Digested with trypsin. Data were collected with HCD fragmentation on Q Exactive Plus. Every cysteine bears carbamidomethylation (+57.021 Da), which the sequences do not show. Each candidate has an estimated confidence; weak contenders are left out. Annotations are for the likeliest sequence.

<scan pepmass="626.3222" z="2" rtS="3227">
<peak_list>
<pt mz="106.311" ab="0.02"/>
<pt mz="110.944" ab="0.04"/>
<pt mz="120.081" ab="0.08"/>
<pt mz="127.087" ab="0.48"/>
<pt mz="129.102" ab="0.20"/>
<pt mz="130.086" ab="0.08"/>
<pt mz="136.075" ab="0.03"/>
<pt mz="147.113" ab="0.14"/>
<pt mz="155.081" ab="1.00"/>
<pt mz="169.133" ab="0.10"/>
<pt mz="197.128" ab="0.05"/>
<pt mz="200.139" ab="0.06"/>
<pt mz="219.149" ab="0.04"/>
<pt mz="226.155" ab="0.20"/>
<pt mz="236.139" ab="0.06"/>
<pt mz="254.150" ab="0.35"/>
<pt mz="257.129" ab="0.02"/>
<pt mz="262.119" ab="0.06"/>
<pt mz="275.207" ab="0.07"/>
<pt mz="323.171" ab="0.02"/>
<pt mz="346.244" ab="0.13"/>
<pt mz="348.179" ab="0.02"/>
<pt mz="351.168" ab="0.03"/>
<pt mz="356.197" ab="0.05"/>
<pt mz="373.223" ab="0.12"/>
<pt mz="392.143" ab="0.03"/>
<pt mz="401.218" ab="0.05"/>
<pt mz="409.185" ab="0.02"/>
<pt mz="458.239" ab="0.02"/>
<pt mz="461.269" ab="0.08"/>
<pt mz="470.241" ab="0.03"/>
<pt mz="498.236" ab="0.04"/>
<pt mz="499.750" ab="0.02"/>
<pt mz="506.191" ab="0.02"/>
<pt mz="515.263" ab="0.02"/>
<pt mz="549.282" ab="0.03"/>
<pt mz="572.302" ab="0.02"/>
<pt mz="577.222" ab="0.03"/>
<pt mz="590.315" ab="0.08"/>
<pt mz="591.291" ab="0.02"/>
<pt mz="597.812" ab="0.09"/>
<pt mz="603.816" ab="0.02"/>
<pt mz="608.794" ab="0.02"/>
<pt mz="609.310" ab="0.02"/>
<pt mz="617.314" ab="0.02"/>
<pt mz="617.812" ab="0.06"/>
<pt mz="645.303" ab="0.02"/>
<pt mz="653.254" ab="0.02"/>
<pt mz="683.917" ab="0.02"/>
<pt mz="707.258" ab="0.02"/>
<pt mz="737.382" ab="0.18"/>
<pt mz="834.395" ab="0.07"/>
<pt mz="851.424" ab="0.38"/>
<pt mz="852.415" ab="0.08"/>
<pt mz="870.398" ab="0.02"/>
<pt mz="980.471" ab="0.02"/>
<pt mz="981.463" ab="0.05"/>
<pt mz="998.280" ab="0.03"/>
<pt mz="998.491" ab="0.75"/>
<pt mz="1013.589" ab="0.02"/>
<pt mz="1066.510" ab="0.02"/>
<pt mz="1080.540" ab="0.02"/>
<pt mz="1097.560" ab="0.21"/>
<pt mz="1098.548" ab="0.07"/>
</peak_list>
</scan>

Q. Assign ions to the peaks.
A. {"immonium F": 120.081, "a2": 127.087, "y1-H2O": 129.102, "y1-NH3": 130.086, "y1": 147.113, "b2": 155.081, "int(PV-CO)": 169.133, "int(PV)": 197.128, "int(AK)": 200.139, "a3": 226.155, "b3-H2O": 236.139, "b3": 254.150, "int(FN)": 262.119, "y2": 275.207, "y3": 346.244, "a4": 373.223, "int(FED)": 392.143, "b4": 401.218, "int(FNF)": 409.185, "int(PVFN)": 458.239, "y4": 461.269, "b5-NH3": 498.236, "y8 2+": 499.750, "int(NFED)": 506.191, "b5": 515.263, "y9 2+": 549.282, "y5-H2O": 572.302, "y5": 590.315, "y10 2+": 597.812, "p-H2O 2+": 617.314, "p-NH3 2+": 617.812, "b6-NH3": 645.303, "y6": 737.382, "y7-NH3": 834.395, "y7": 851.424, "y8-NH3": 981.463, "y8": 998.491, "y9-NH3": 1080.540, "y9": 1097.560}

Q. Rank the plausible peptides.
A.
- GPVFNFEDAKK (prob. 0.99)